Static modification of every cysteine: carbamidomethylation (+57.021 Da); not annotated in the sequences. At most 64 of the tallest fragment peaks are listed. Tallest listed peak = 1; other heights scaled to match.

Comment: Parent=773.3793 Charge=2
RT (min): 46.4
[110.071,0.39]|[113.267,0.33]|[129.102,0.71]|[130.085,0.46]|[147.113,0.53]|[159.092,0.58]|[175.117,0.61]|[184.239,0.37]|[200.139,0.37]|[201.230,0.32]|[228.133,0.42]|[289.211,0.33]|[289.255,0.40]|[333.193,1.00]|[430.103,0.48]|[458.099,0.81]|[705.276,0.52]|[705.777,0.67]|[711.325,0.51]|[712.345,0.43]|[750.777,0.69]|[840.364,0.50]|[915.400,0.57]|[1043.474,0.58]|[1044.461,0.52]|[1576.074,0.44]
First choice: NLQSHMEPYLWK (prob. 90%)
Error: -0.3 ppm | Share of listed intensity explained: 40% | Bond coverage: 5 of 11 | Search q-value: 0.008 | From protein: Small ribosomal subunit protein uS2 (RPS0, A0A1L9UW38) | Species: Aspergillus brasiliensis | Order taken from the database: N1-L2, Q3-M6, P8-L10
Peak identities: 147.113 y1, 333.193 y2, 228.133 b2, 711.325 b6, 840.364 b7, 129.102 y1-H2O, 130.085 y1-NH3, 200.139 a2, 110.071 immonium H, 159.092 immonium W

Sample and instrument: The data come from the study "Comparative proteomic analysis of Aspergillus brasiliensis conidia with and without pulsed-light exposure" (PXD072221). In terms of species, the sample is from Aspergillus brasiliensis CBS 101740. Sample details: strain: CBS 101740; material: conidia; treatment: pulsed light; dose: 1.24 J/cm2. The digesting enzyme was trypsin. Spectra were acquired on Q Exactive HF.